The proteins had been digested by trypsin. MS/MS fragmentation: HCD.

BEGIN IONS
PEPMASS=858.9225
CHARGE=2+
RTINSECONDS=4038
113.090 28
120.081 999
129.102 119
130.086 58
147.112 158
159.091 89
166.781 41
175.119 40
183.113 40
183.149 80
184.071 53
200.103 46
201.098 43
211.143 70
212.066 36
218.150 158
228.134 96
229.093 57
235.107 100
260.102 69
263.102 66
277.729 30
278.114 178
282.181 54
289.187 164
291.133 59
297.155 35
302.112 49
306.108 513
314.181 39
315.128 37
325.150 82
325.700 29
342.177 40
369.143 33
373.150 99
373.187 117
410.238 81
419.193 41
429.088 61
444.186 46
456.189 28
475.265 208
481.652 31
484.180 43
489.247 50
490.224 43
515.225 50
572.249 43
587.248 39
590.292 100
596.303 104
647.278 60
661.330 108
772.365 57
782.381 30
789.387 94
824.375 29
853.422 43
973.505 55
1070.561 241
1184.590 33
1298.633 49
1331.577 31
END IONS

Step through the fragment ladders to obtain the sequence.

The precursor ion (m/z 858.9225, charge 2+) has a neutral mass of 1715.830 Da.

Reading from the C-terminal end, the y series starts at water plus a proton (19.018):
y1 147.112: +128.094 = K
y2 218.150: +71.038 = A
y3 289.187: +71.037 = A
y4 475.265: +186.078 = W
y5 590.292: +115.027 = D
y6 661.330: +71.038 = A
y7 789.387: +128.057 = Q
y9 973.505: +184.118 = a gap that fits A + L/I (order open)
y10 1070.561: +97.056 = P
From the end of the y ladder to the whole peptide (MH+): 646.28 = residues not identified by this step

b series read N-terminus first; origin at a proton (1.007):
b(n) 306.108: +305.101 = residues not identified by this step
b(n) 419.193: +113.085 = L/I
b(n) 647.278: +228.085 = a gap that fits M + P, or N + N (order open)

The steps fix <305.101>L<228.085>P<184.118>QADWAAK, where a mass stands for residues that they leave open. L stands for leucine or isoleucine, which have the same mass.

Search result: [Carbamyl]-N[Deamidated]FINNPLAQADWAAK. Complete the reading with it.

The gap of 305.101 is [Carbamyl]-N[Deamidated]F, calculated 305.101.
The gap of 228.085 is NN, calculated 228.086.
The gap of 184.118 is LA, calculated 184.121.
The peptide's calculated mass is 1715.827 Da.

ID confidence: 99%
Interpreted peaks:
immonium F	120.081
b2	306.108
y10	1070.561
y4	475.265
a2	278.114
y3	289.187
y1	147.112
y2	218.150
y1-H2O	129.102
y6	661.330
PLAQAD internal	596.303
y5	590.292
ADW internal	373.150
IN internal	228.134
y7	789.387
immonium W	159.091
PLAQ internal	410.238
PL-CO internal	183.149
PL internal	211.143
b5	647.278
y1-NH3	130.086
y7-NH3	772.365
NN internal	229.093
y9	973.505
PLA internal	282.181
b4-H2O	515.225
FINN internal	489.247
DW internal	302.112
ADWA internal	444.186
AQ internal	200.103
NN-CO internal	201.098
b3	419.193
INN internal	342.177
QAD internal	315.128